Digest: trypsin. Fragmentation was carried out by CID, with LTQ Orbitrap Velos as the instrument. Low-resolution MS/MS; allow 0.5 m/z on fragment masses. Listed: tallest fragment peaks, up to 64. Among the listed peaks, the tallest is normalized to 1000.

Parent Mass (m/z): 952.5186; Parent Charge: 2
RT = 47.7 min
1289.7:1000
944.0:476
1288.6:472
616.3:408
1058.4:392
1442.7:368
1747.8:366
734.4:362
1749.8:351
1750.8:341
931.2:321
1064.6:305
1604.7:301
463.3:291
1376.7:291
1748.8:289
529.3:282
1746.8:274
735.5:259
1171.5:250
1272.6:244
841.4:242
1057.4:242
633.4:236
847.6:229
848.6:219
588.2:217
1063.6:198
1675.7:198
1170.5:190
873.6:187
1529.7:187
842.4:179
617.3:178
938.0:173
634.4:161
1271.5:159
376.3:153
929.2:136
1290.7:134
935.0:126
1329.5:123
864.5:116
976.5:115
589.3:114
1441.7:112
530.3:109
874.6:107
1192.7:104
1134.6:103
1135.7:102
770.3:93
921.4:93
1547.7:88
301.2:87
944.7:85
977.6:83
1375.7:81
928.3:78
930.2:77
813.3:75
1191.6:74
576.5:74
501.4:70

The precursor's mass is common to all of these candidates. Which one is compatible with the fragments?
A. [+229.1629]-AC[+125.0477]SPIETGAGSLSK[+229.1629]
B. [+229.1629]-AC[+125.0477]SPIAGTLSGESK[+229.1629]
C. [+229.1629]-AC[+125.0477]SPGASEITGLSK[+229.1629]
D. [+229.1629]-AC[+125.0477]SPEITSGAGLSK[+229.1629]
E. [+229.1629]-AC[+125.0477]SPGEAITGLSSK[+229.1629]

C: [+229.1629]-AC[+125.0477]SPGASEITGLSK[+229.1629].

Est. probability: 0.99
Interpreted peaks:
| m/z | ion |
|---|---|
| 301.2 | b1 |
| 376.3 | y1 |
| 463.3 | y2 |
| 501.4 | a2 |
| 529.3 | b2 |
| 530.3 | b2+i |
| 576.5 | y3 |
| 588.2 | a3 |
| 616.3 | b3 |
| 617.3 | b3+i |
| 633.4 | y4 |
| 734.4 | y5 |
| 770.3 | b5 |
| 813.3 | a6 |
| 841.4 | b6 |
| 847.6 | y6 |
| 928.3 | b7 |
| 944.0 | precursor-18(2+) |
| 976.5 | y7 |
| 977.6 | y7+i |
| 1057.4 | b8 |
| 1063.6 | y8 |
| 1134.6 | y9 |
| 1170.5 | b9 |
| 1191.6 | y10 |
| 1271.5 | b10 |
| 1288.6 | y11 |
| 1375.7 | y12 |
| 1441.7 | b12 |